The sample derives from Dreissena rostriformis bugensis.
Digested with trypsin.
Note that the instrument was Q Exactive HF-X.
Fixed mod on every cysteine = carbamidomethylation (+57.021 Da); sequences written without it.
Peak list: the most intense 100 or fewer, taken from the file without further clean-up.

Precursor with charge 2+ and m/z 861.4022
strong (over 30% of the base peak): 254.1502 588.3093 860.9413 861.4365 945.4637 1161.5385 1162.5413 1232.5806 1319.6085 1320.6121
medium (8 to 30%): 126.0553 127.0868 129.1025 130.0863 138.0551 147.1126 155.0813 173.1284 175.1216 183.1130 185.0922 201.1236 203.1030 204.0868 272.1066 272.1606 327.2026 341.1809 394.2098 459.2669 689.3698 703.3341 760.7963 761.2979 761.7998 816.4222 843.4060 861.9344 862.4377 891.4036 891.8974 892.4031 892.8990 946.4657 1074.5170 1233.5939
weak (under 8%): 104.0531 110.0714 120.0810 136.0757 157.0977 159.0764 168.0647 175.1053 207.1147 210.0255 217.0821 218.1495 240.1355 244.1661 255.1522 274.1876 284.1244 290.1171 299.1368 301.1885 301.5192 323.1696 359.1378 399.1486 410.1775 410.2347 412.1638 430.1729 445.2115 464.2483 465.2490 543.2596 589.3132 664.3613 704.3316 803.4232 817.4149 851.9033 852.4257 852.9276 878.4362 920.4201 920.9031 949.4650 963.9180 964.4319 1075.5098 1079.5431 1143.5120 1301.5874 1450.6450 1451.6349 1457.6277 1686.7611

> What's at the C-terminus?
Arginine (R).

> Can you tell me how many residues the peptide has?
16 residues.

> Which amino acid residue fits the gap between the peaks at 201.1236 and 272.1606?
The observed gap, 71.0370, agrees with the residue mass of alanine (A), 71.0371.

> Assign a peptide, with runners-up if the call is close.
LSAMSASEELDEGQVR (prob. 99%)

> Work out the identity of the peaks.
1161.5385 = y10, 1319.6085 = y12, 254.1502 = b3-18, 1162.5413 = y10 iso1, 588.3093 = y5, 1232.5806 = y11, 1320.6121 = y12 iso1, 945.4637 = y8, 703.3341 = y6, 272.1606 = b3, 816.4222 = y7, 175.1216 = y1, 183.1130 = b2-18, 1233.5939 = y11 iso1, 173.1284 = a2, 459.2669 = y4, 201.1236 = b2, 272.1066 = internal-SAM-18, 946.4657 = y8 iso1, 290.1171 = internal-SAM, 274.1876 = y2, 543.2596 = b6-18, 704.3316 = y6 iso1, 104.0531 = Imm-M, 159.0764 = internal-SA, 1450.6450 = y13, 217.0821 = internal-SE, 589.3132 = y5 iso1, 1301.5874 = y12-18, 244.1661 = a3, 255.1522 = b3-18 iso1

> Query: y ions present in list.
y1, y2, y4, y5, y6, y7, y8, y10, y11, y12 and y13.